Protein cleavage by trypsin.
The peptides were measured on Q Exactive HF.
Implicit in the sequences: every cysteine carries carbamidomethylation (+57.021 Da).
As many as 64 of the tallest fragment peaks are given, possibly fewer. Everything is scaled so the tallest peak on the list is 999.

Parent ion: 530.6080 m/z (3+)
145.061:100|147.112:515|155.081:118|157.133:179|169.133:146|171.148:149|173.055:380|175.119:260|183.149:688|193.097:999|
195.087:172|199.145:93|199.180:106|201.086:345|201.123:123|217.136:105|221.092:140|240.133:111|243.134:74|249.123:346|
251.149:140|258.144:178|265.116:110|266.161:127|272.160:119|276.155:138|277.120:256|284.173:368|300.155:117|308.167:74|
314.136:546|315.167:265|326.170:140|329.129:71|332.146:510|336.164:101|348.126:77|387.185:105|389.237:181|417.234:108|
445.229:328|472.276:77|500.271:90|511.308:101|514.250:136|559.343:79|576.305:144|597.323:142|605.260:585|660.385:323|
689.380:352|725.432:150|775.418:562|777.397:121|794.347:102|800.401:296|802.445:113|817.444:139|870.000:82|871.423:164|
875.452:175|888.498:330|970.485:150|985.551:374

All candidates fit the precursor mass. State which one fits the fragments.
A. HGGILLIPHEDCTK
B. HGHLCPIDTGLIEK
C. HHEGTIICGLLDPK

The answer is B, HGHLCPIDTGLIEK.

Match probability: 99%
Ion assignments: b5 (605.260); y7 (775.418); b3-H2O (314.136); y1 (147.112); b3 (332.146); y9 (985.551); y8 (888.498); b4 (445.229); y6 (660.385); y3 (389.237); y2-H2O (258.144); b2 (195.087); internal-PIDTGL (597.323); internal-PID (326.170); y2 (276.155); internal-TGL (272.160); a4 (417.234); internal-IDTG (387.185); y5 (559.343)